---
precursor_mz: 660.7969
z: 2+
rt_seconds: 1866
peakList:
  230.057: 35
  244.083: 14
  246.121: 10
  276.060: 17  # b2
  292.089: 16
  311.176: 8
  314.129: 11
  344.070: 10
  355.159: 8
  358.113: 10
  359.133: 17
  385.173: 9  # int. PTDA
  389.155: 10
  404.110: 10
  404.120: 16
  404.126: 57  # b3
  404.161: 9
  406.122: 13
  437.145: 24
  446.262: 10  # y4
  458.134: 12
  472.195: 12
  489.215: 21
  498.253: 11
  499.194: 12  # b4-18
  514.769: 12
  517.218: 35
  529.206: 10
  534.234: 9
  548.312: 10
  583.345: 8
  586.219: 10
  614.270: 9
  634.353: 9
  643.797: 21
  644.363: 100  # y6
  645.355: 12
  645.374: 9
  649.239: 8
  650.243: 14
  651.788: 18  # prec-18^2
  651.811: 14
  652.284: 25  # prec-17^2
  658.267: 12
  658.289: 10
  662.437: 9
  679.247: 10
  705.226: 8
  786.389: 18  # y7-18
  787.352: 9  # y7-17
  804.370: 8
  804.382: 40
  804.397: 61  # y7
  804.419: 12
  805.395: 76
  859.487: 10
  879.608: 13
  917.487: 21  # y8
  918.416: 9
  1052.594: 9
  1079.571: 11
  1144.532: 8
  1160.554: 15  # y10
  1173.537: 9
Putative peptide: C[Carbamidomethyl]DQIC[Carbamidomethyl]PTDAIK (high)
Mods: carbamidomethylation on C1 and carbamidomethylation on C5; Formula: C53H89N15O20S2; Error: -4.3 ppm; Measured neutral mass: 1319.579 Da

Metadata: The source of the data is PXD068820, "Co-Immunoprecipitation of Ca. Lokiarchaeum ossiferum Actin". In terms of species, the sample is from Candidatus Lokiarchaeum ossiferum. The sample: material: formaldehyde-crosslinked cell lysate; treatment: anti-Lokiactin antibody pull-down; extract: immunoprecipitation, on-bead digest. Enzymatic digestion was performed using trypsin. The peptides were measured on timsTOF HT.